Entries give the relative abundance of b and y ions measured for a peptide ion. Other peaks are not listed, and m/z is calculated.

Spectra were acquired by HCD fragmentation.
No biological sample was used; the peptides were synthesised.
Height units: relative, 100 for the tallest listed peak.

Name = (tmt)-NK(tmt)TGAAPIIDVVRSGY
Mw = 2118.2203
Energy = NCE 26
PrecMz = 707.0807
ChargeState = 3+
|n|m/z|RelativeIntensity|label|
|---|---|---|---|
|1|182.08|3|y1|
|2|239.10|1|y2|
|3|326.13|2|y3|
|4|344.21|2|b1|
|5|351.24|6|b2++|
|6|401.76|6|b3++|
|7|430.27|8|b4++|
|8|465.79|33|b5++|
|9|482.24|2|y4|
|10|501.31|100|b6++|
|11|549.84|7|b7++|
|12|559.81|12|y10++|
|13|581.30|3|y5|
|14|595.33|2|y11++|
|15|606.38|28|b8++|
|16|662.92|12|b9++|
|17|680.37|34|y6|
|18|720.43|52|b10++|
|19|769.97|6|b11++|
|20|795.40|8|y7|
|21|819.50|2|b12++|
|22|908.48|7|y8|
|23|930.58|2|b5|
|24|1001.61|5|b6|
|25|1021.57|2|y9|
|26|1118.62|11|y10|
|27|1189.66|2|y11|

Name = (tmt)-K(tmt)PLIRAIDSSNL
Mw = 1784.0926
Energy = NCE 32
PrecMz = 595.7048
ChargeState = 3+
|n|m/z|RelativeIntensity|label|
|---|---|---|---|
|1|132.10|32|y1|
|2|246.14|23|y2|
|3|294.22|84|b1++|
|4|399.29|6|b3++|
|5|533.88|6|b5++|
|6|587.43|19|b1|
|7|625.94|6|b7++|
|8|683.45|55|b8++|
|9|726.97|23|b9++|
|10|770.48|73|b10++|
|11|827.51|100|b11++|
|12|1198.68|23|y11|

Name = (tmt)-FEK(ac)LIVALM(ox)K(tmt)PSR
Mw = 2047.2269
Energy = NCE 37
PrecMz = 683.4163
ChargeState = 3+
|n|m/z|RelativeIntensity|label|
|---|---|---|---|
|1|175.12|32|y1|
|2|338.70|37|b3++|
|3|358.73|15|y4++|
|4|359.20|47|y3|
|5|377.24|23|b1|
|6|395.24|27|b4++|
|7|432.25|3|y5++|
|8|451.78|26|b5++|
|9|488.79|5|y6++|
|10|501.32|17|b6++|
|11|506.28|25|b2|
|12|524.31|15|y7++|
|13|536.83|6|b7++|
|14|573.85|7|y8++|
|15|630.39|6|y9++|
|16|676.39|81|b3|
|17|686.93|6|y10++|
|18|716.46|12|y4|
|19|771.98|7|y11++|
|20|789.47|100|b4|
|21|836.51|12|y12++|
|22|845.52|8|b10++|
|23|863.50|5|y5|
|24|902.55|55|b5|
|25|937.56|6|b12++|
|26|976.58|5|y6|
|27|1001.62|22|b6|
|28|1047.62|7|y7|
|29|1072.66|18|b7|
|30|1146.69|9|y8|
|31|1185.74|5|b8|
|32|1259.77|3|y9|

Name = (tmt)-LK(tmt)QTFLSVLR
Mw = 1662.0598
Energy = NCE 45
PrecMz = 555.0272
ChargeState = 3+
|n|m/z|RelativeIntensity|label|
|---|---|---|---|
|1|175.12|100|y1|
|2|288.20|10|y2|
|3|343.25|20|b1|
|4|350.76|15|b2++|
|5|387.27|7|y3|
|6|414.79|24|b3++|
|7|465.31|53|b4++|
|8|474.30|16|y4|
|9|538.85|62|b5++|
|10|587.39|17|y5|
|11|595.39|37|b6++|
|12|638.91|26|b7++|
|13|660.91|9|y9++|
|14|688.44|2|b8++|
|15|700.51|2|b2|
|16|734.46|16|y6|
|17|744.98|4|b9++|
|18|828.57|2|b3|
|19|835.50|14|y7|
|20|963.56|14|y8|
|21|1076.69|4|b5|
|22|1189.77|2|b6|
|23|1276.80|6|b7|
|24|1320.82|1|y9|

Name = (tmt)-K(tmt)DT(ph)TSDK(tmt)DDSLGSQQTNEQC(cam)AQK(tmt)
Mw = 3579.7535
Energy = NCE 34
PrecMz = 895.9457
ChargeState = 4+
|n|m/z|RelativeIntensity|label|
|---|---|---|---|
|1|351.73|34|b2++|
|2|368.20|7|y4++|
|3|376.28|83|y1|
|4|442.24|9|b3++|
|5|504.33|91|y2|
|6|553.63|6|b8+++|
|7|575.37|85|y3|
|8|587.43|5|b1|
|9|591.97|18|b9+++|
|10|593.79|15|b6++|
|11|677.68|5|b12+++|
|12|702.46|13|b2|
|13|735.40|100|y4|
|14|772.42|6|b7++|
|15|792.06|22|b15+++|
|16|825.75|17|b16+++|
|17|829.93|8|b8++|
|18|837.41|5|y18+++|
|19|863.46|57|y5|
|20|863.76|12|b17+++|
|21|887.45|33|b9++|
|22|906.77|18|b18+++|
|23|949.46|10|b19+++|
|24|992.50|24|y6|
|25|1016.02|9|b12++|
|26|1071.55|7|b5|
|27|1106.55|26|y7|
|28|1187.59|10|b15++|
|29|1207.59|17|y8|